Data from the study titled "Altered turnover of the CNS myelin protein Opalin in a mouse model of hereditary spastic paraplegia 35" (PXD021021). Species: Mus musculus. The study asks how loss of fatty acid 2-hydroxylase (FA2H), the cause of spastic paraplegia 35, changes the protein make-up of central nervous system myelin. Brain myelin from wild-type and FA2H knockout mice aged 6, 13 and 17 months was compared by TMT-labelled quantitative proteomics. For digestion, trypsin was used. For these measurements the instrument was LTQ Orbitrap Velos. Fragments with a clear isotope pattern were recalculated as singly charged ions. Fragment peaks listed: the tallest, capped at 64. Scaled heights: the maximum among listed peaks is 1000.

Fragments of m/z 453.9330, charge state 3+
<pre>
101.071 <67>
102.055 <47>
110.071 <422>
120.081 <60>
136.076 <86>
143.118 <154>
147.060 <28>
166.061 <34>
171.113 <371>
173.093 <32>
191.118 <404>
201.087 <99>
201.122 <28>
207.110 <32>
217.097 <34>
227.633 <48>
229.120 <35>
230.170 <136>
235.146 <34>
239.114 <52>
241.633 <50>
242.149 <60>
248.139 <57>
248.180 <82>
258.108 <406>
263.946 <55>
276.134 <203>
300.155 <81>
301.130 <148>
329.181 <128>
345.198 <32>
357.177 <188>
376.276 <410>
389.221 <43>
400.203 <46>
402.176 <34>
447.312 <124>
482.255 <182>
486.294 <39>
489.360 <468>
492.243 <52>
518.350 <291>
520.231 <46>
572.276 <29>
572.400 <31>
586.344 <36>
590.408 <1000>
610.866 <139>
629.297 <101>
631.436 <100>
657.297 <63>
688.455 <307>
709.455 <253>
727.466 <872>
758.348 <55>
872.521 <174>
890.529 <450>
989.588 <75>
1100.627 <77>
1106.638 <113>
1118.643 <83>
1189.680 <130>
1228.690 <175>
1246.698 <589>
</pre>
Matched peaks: 376.276 y1+, 489.360 y2+, 590.408 y3+, 727.466 y4+, 890.529 y5+, 1118.643 y7+, 1189.680 y8+, 1246.698 y9+, 171.113 b2+, 242.149 b3+, 572.400 y3-H2O+, 709.455 y4-H2O+, 872.521 y5-H2O+, 486.294 y6-H2O++, 1100.627 y7-H2O+, 1228.690 y9-H2O+, 143.118 a2+, 173.093 int(AE-CO), 201.087 int(AE), 201.122 int(EV-CO), 229.120 int(EV), 239.114 int(HT), 258.108 int(GAE), 300.155 int(AEV), 301.130 int(YH), 357.177 int(GAEV), 402.176 int(YHT), 102.055 imm(E), 110.071 imm(H), 136.076 imm(Y), 230.170 intact tag
Match: LGAEVYHTLK[+229.1629]
Certainty: almost certain
Modifications: a TMT 6/10/11-plex tag on K10
Formula: C60[13C]4H103N14[15N]O17
Theoretical neutral mass: 1358.7761 Da
Precursor mass error: +0.8 ppm
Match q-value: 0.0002
Protein's organism: Mus musculus
Precursor neutral mass: 1358.777 Da